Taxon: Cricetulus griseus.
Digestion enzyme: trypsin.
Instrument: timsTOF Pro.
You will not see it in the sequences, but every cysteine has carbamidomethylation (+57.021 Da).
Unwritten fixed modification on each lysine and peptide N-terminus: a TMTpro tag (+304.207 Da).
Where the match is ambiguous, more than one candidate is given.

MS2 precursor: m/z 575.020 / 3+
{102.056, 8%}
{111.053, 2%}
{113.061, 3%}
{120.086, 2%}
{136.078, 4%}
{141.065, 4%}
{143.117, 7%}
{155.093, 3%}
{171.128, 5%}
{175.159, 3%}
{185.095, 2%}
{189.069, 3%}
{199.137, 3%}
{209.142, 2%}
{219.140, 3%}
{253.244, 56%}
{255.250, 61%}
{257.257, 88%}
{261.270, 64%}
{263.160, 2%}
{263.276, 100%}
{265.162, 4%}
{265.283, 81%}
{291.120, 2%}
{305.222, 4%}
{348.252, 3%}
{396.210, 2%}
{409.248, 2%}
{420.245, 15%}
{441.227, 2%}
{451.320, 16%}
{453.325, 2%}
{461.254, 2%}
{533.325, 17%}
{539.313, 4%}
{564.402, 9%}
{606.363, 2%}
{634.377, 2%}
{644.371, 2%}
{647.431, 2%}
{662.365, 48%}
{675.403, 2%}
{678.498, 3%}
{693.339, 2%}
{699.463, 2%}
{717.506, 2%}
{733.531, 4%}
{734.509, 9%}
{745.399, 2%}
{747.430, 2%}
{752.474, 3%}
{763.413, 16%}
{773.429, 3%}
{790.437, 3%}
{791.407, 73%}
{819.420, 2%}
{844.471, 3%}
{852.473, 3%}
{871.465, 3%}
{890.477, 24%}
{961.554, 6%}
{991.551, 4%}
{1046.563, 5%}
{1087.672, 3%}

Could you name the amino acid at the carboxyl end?
It is lysine (K).

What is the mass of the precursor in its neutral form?
1722.038 Da, which is the difference m/z − 1.00728 multiplied by 3.

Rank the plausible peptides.
- DLEEVVGLLK, probability 99%

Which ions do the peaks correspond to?
y_1+ 451.320
y_2+ 564.402
y_4+ 734.509
b_1+ 420.245
b_2+ 533.325
b_3+ 662.365
b_4+ 791.407
b_5+ 890.477
b_7+ 1046.563
a_3+ 634.377
a_4+ 763.413
imm E 102.056

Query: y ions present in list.
y1, y2 and y4.